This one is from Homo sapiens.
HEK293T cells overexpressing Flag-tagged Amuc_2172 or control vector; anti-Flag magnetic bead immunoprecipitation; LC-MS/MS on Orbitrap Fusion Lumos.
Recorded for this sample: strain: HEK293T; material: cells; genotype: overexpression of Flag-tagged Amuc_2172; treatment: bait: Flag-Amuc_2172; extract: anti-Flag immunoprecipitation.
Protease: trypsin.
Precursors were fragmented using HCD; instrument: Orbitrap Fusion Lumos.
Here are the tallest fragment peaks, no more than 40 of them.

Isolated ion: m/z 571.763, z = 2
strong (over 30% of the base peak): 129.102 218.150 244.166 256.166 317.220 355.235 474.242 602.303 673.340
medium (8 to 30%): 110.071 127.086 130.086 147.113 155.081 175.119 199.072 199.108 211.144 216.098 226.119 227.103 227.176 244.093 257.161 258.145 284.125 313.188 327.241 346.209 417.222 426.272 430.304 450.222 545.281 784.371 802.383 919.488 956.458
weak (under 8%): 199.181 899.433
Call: GEGPEAGAGGAGGR
Confidence: 0.99
Mods: none | Monoisotopic mass: 1141.5112 Da | Matched intensity: 41% | Bonds covered: 9 of 13 | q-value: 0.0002 | Species: Homo sapiens | Residues the ladder does not order: G1-E2, G10-G13
What each peak is:
* 175.119 = y1
* 216.098 = a3
* 244.093 = b3
* 284.125 = internal EGP
* 417.222 = y5
* 450.222 = y11^2
* 474.242 = y6
* 545.281 = y7
* 602.303 = y8
* 673.340 = y9
* 784.371 = y10-H2O
* 802.383 = y10
* 899.433 = y11
* 956.458 = y12